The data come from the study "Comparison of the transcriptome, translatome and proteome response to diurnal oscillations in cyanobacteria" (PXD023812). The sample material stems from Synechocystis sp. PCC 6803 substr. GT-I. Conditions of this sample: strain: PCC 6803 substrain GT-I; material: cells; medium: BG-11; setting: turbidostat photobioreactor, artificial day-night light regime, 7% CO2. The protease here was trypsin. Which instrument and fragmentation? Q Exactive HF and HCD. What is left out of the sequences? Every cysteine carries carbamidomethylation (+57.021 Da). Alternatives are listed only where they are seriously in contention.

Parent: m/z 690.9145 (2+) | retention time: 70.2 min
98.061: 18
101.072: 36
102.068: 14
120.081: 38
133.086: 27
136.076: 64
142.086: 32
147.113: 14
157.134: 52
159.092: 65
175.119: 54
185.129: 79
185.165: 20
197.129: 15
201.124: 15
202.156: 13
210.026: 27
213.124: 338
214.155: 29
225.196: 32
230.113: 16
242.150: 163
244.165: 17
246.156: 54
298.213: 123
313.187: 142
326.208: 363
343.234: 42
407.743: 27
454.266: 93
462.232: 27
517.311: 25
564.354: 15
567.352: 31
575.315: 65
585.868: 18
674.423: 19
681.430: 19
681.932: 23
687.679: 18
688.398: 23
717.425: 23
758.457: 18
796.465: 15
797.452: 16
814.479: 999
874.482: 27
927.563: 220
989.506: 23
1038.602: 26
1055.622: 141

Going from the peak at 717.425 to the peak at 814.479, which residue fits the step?
That is a gap of 97.054, so it matches proline (P) (residue mass 97.053).

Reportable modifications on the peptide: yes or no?
Yes, the following: acetylation on the N-terminus.

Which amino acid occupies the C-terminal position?
R = arginine.

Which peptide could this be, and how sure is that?
(ac)-VALQIPSLAATVR (0.99)

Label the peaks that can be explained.
101.072 -> immonium Q | 142.086 -> b(1) | 175.119 -> y(1) | 185.129 -> a(2) | 201.124 -> internal-SL | 213.124 -> b(2) | 214.155 -> internal-LQ-CO | 242.150 -> internal-LQ | 298.213 -> a(3) | 313.187 -> internal-ALQ | 326.208 -> b(3) | 407.743 -> y(8)^2 | 454.266 -> b(4) | 517.311 -> y(5) | 567.352 -> b(5) | 717.425 -> y(7) | 796.465 -> y(8)-H2O | 797.452 -> y(8)-NH3 | 814.479 -> y(8) | 927.563 -> y(9) | 1038.602 -> y(10)-NH3 | 1055.622 -> y(10)

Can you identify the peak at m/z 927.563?
m/z: 927.563 | Ion: y(9) | Description: the last 9 residues (IPSLAATVR), charge 1+

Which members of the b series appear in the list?
b1, b2, b3, b4 and b5.

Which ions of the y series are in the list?
y1, y5, y7, y8, y9 and y10.